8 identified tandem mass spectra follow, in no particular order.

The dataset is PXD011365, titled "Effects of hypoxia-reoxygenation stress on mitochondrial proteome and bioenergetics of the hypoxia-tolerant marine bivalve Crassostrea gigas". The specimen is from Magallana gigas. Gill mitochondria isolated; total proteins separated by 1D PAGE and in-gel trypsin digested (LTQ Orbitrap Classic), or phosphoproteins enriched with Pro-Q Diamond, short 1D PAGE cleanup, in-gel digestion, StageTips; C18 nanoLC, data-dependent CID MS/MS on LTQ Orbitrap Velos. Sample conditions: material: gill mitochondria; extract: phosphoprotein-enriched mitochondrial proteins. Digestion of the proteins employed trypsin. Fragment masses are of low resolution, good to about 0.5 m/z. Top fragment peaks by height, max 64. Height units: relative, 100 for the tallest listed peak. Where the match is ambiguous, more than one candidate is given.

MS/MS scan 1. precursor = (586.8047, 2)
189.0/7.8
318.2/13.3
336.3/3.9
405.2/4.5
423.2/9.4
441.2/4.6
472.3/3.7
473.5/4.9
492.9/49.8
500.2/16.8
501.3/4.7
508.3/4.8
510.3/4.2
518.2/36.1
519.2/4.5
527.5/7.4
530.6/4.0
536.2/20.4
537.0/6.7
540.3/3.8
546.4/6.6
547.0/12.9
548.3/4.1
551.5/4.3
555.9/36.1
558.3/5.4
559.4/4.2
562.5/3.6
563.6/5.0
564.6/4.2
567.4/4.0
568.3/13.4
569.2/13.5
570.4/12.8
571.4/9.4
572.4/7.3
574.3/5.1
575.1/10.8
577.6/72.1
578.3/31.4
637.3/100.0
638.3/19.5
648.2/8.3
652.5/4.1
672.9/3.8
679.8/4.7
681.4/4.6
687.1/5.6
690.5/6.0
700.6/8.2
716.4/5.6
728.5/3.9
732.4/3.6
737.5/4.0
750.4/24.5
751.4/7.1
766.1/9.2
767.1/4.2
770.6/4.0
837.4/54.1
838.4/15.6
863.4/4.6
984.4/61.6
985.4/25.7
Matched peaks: 441.2 y3 +MYK, 540.3 y4 +V, 637.3 y5 +P, 750.4 y6 +I, 837.4 y7 +S, 984.4 y8 +F, 492.9 y8²⁺, 189.0 b2 +TS, 336.3 b3 +F, 536.2 b5 +SI, 732.4 b7 +PV, 863.4 b8 +M, 318.2 b3-H2O, 405.2 b4-H2O, 518.2 b5-H2O, 423.2 b4 or y3-H2O, 577.6 prec-H2O²⁺, 519.2 b5-H2O+i, 537.0 b5+i, 638.3 y5+i, 751.4 y6+i, 838.4 y7+i, 985.4 y8+i
First choice: TSFSIPVMYK
Confidence: very strong
Alternative assignments: none
Modified residues: none; Calculated monoisotopic mass: 1171.5947 Da; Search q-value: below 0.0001; Taxon: Magallana gigas

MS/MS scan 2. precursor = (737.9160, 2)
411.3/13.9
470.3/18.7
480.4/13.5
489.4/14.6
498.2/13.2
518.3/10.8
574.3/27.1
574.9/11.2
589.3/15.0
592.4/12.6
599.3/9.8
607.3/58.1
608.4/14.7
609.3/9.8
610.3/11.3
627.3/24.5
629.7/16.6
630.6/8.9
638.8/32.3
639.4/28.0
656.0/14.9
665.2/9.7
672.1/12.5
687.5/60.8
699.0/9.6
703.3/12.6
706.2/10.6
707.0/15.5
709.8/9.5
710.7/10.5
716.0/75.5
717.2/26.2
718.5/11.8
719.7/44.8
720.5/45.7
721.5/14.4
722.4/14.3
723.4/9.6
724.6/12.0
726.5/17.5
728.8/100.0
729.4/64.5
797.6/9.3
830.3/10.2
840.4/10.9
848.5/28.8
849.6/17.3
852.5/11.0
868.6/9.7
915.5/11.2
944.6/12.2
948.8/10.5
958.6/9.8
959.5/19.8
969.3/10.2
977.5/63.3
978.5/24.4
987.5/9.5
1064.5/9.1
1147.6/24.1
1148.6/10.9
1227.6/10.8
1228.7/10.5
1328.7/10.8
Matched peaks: 411.3 y3 +YTK, 607.3 y5 +PV, 848.5 y7 +IK, 977.5 y8 +E, 489.4 y8²⁺, 1147.6 y10 +GI, 638.8 y11²⁺ +E, 687.5 y12²⁺ +P, 498.2 b5, 627.3 b6 +E, 868.6 b8 +IK, 1064.5 b10 +PV, 1227.6 b11 +Y, 1328.7 b12 +T, 589.3 y5-H2O, 959.5 y8-H2O, 470.3 a5, 599.3 a6, 728.8 prec-H2O²⁺, 608.4 y5+i, 849.6 y7+i, 978.5 y8+i, 1148.6 y10+i, 1228.7 b11+i
First choice: TPEGIEIKPVYTK
Confidence: strong
Alternative assignments: none
Modified residues: none; Calculated monoisotopic mass: 1473.8079 Da; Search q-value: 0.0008

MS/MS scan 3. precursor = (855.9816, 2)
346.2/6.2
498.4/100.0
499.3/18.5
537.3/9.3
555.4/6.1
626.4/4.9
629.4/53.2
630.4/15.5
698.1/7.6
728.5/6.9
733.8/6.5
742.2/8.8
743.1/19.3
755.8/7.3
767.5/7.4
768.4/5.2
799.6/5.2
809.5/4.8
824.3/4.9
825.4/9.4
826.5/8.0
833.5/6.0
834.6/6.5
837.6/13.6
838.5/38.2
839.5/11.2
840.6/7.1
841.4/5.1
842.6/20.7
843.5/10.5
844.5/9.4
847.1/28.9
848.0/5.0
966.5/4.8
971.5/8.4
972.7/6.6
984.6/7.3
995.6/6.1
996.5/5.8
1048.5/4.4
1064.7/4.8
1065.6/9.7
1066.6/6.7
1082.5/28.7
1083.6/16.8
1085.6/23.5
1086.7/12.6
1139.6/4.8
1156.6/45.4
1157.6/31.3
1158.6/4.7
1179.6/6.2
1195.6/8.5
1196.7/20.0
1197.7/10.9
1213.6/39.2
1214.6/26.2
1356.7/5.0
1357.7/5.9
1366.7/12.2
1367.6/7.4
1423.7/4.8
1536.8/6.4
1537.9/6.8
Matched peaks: 498.4 y4, 629.4 y5 +M, 728.5 y6 +V, 842.6 y7 +N, 971.5 y8 +E, 1085.6 y9 +N, 1156.6 y10 +A, 1356.7 y12 +SI, 743.1 y13²⁺ +Q, 799.6 y14²⁺ +L, 555.4 b5, 626.4 b6 +A, 1082.5 b10, 1213.6 b11 +M, 1423.7 b13 +PI, 1536.8 b14 +I, 825.4 y7-NH3, 1139.6 y10-NH3, 537.3 b5-H2O, 966.5 b9-NH3, 1064.7 b10-H2O, 1065.6 b10-NH3, 1195.6 b11-H2O, 1196.7 b11-NH3, 847.1 prec-H2O²⁺, 499.3 y4+i, 630.4 y5+i, 843.5 y7+i, 972.7 y8+i, 1066.6 b10-NH3+i, 1083.6 b10+i, 1086.7 y9+i, 1157.6 y10+i, 1197.7 b11-NH3+i, 1214.6 b11+i, 1537.9 b14+i
First choice: ILQSIANENVMPIIR
Confidence: very strong
Alternative assignments: none
Modified residues: none; Calculated monoisotopic mass: 1709.9498 Da; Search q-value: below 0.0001

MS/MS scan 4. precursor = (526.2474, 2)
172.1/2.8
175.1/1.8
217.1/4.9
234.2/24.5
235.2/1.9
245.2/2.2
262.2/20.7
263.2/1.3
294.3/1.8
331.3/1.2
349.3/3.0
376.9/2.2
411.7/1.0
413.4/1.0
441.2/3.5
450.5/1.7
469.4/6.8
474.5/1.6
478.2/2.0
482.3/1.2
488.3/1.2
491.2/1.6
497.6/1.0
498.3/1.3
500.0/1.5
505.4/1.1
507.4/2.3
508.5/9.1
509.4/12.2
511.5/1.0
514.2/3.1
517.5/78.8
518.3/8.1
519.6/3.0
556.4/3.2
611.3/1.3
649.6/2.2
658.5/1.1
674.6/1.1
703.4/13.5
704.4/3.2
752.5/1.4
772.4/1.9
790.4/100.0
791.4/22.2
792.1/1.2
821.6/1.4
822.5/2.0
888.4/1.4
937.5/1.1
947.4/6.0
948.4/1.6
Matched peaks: 441.2 y3 +FFK, 556.4 y4 +D, 703.4 y5 +F, 790.4 y6 +S, 469.4 y7²⁺ +F, 262.2 b2 +NF, 349.3 b3 +S, 245.2 b2-NH3, 234.2 a2, 517.5 prec-H2O²⁺, 704.4 y5+i, 791.4 y6+i
First choice: NFSFDFFK
Confidence: very strong
Alternative assignments: none
Modified residues: none; Calculated monoisotopic mass: 1050.4811 Da; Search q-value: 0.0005

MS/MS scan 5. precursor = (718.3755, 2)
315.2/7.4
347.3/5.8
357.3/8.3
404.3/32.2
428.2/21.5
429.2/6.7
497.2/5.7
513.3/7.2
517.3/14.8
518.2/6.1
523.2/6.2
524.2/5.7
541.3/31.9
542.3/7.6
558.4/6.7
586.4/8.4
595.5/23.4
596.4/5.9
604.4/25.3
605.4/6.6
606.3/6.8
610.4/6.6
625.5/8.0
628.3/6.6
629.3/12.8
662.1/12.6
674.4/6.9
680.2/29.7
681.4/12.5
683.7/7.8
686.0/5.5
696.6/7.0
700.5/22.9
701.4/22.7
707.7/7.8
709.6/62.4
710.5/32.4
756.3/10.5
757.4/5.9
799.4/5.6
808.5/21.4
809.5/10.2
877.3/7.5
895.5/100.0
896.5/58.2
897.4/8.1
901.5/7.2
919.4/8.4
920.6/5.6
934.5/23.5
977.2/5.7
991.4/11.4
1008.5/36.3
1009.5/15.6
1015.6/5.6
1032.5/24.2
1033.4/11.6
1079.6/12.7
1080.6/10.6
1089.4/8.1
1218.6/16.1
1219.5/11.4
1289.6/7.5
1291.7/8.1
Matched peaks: 347.3 y3 +EAK, 404.3 y4 +G, 517.3 y5 +L, 680.2 y6 +Y, 808.5 y7 +Q, 895.5 y8 +S, 1008.5 y9 +L, 1079.6 y10 +A, 604.4 y11²⁺ +Q, 662.1 y12²⁺ +D, 357.3 b3 +IDQ, 428.2 b4 +A, 541.3 b5 +L, 628.3 b6 +S, 756.3 b7 +Q, 919.4 b8 +Y, 1032.5 b9 +L, 1089.4 b10 +G, 1218.6 b11 +E, 1289.6 b12 +A, 991.4 y9-NH3, 595.5 y11-H2O²⁺, 523.2 b5-H2O, 610.4 b6-H2O, 901.5 b8-H2O, 1015.6 b9-NH3, 513.3 a5, 709.6 prec-H2O²⁺, 429.2 b4+i, 518.2 y5+i, 542.3 b5+i, 681.4 y6+i, 757.4 b7+i, 809.5 y7+i, 896.5 y8+i, 920.6 b8+i, 1009.5 y9+i, 1033.4 b9+i, 1080.6 y10+i, 1219.5 b11+i
First choice: IDQALSQYLGEAK
Confidence: very strong
Alternative assignments: none
Modified residues: none; Calculated monoisotopic mass: 1434.7355 Da; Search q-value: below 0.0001

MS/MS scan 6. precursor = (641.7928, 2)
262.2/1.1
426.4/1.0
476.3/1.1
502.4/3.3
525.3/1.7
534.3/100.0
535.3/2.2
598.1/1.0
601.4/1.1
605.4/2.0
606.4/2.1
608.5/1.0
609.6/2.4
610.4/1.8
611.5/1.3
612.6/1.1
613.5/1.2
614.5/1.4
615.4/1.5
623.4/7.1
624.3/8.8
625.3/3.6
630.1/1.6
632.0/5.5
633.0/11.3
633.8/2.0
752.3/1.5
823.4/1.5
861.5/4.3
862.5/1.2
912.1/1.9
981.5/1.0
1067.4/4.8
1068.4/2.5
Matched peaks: 605.4 y5, 1067.4 y9, 534.3 y9²⁺, 633.0 prec-H2O²⁺, 1068.4 y9+i
First choice: TNPM(ox)AM(ox)ETISR
Confidence: very strong
Alternative assignments: none
Modified residues: oxidation on M4 and oxidation on M6; Calculated monoisotopic mass: 1281.5693 Da; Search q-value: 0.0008

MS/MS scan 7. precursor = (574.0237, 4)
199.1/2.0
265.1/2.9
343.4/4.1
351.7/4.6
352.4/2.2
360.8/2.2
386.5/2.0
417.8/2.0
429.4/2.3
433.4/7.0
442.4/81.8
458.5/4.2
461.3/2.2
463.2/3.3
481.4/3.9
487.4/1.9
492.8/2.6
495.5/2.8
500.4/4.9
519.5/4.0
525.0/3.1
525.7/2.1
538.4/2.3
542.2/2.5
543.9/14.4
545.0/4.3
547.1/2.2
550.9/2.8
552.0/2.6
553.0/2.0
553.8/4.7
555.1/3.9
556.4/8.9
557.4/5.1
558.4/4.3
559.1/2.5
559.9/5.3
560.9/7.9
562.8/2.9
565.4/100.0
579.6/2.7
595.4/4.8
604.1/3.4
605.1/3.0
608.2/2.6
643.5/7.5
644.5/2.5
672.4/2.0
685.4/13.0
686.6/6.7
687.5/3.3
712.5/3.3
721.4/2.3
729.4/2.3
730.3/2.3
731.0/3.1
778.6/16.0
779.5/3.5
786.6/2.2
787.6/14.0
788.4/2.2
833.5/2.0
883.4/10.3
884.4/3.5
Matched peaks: 543.9 y10²⁺, 787.6 y16²⁺, 883.4 y8-NH3, 778.6 y16-H2O²⁺, 556.4 b5-NH3, 884.4 y8-NH3+i
First choice: KDVETM(ox)GGSSQASVEGTTHTVR
Confidence: strong
Alternative assignments: none
Modified residues: oxidation on M6; Calculated monoisotopic mass: 2292.0652 Da; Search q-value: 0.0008

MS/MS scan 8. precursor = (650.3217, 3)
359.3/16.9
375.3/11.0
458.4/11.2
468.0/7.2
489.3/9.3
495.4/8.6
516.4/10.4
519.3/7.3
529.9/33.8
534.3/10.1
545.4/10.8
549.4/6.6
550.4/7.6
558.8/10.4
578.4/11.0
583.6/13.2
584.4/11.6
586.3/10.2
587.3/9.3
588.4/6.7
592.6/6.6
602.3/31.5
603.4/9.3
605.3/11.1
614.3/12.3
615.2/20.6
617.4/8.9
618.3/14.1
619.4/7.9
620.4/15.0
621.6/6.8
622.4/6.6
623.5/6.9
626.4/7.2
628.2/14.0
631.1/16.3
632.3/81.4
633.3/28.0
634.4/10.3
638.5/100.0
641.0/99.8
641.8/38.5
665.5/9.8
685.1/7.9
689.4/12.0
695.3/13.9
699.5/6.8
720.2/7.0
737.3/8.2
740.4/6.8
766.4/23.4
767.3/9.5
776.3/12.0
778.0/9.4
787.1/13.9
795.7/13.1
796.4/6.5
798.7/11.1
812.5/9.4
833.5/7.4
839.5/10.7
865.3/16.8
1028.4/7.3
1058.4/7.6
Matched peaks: 359.3 y3 +SPR, 458.4 y4 +V, 545.4 y5 +S, 602.3 y6 +G, 689.4 y7 +S, 776.3 y8 +S, 833.5 y9 +G, 468.0 y10²⁺ +T, 740.4 y16²⁺, 558.8 b11²⁺, 631.1 b13²⁺ +GS, 839.5 b18²⁺, 578.4 b12-H2O²⁺, 665.5 b14-H2O²⁺, 787.1 b17-H2O²⁺, 603.4 y6+i
First choice: LKLDQSAGSDTGSSGSVSPR
Confidence: very strong
Alternative assignments: none
Modified residues: none; Calculated monoisotopic mass: 1947.9498 Da; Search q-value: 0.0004